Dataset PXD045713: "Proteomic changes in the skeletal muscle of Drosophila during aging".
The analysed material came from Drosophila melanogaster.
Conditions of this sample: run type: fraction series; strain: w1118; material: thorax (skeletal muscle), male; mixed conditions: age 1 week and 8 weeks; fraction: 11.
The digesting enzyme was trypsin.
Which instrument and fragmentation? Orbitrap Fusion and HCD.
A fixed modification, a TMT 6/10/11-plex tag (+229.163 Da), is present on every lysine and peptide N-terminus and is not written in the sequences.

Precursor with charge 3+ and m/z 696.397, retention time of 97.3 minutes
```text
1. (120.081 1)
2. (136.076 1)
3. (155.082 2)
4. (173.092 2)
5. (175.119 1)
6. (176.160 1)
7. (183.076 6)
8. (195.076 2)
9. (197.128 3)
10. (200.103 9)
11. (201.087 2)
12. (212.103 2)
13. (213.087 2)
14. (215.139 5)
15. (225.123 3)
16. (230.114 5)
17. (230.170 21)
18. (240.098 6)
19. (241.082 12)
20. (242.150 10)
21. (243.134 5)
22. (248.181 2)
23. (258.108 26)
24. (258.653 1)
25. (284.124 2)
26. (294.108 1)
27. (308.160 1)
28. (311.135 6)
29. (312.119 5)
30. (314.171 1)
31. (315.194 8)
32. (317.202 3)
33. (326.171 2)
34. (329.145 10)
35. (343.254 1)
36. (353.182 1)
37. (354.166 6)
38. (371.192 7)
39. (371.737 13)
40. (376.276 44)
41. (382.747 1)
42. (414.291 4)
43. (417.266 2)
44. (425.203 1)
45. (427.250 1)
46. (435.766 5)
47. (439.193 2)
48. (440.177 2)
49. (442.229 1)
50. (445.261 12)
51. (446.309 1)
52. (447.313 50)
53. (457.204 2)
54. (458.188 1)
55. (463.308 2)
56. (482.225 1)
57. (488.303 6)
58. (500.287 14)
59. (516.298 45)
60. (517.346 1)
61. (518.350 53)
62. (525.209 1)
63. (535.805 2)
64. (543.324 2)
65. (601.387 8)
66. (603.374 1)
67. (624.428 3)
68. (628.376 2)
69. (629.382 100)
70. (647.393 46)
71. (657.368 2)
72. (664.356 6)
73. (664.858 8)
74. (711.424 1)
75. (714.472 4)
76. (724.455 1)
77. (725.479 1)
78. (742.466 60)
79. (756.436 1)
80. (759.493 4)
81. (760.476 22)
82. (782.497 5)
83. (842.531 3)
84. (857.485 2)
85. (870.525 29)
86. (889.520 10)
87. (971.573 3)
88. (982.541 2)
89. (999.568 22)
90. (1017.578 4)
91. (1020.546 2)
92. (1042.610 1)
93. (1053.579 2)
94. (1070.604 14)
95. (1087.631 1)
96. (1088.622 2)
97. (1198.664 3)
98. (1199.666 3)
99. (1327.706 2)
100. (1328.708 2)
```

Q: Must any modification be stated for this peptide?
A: No modification to report.

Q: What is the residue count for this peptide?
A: It has 15 residues.

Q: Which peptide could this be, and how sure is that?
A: SQALLQEAQELEAAK
Chance of being right: 0.99

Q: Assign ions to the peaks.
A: 173.092 [internal-EA-28], 183.076 [internal-EA-18], 200.103 [internal-QA], 201.087 [internal-EA], 215.139 [internal-EL-28], 225.123 [internal-EL-18], 230.114 [internal-QE-28], 230.170 [cleaved tag], 240.098 [internal-QE-18], 242.150 [internal-LQ], 243.134 [internal-EL], 258.108 [internal-QE], 311.135 [internal-QEA-18], 314.171 [internal-LEA], 315.194 [y4-18^2+], 317.202 [b1], 329.145 [internal-QEA], 353.182 [internal-LQE-18], 371.192 [internal-LQE], 371.737 [y5-18^2+], 376.276 [y1], 417.266 [a2], 427.250 [b2-18], 442.229 [internal-LQEA], 445.261 [b2], 447.313 [y2], 457.204 [internal-QEAQ], 458.188 [internal-EAQE], 488.303 [a3], 500.287 [y7-18^2+], 516.298 [b3], 518.350 [y3], 535.805 [y8-18^2+], 601.387 [a4], 629.382 [b4], 647.393 [y4], 664.356 [y10-18^2+], 664.858 [y10-18^2+ isotope], 714.472 [a5], 724.455 [b5-18], 742.466 [b5], 760.476 [y5], 842.531 [a6], 870.525 [b6], 889.520 [y6], 971.573 [a7], 982.541 [b7-17], 999.568 [b7], 1017.578 [y7], 1042.610 [a8], 1053.579 [b8-17], 1070.604 [b8], 1088.622 [y8], 1198.664 [b9], 1199.666 [b9 isotope], 1327.706 [b10], 1328.708 [b10 isotope]

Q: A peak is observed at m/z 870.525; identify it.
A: m/z 870.525 is b6: the first 6 residues (SQALLQ), charge 1+.

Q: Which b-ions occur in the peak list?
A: b1, b2, b3, b4, b5, b6, b7, b8, b9 and b10.

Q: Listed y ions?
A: y1, y2, y3, y4, y5, y6, y7 and y8.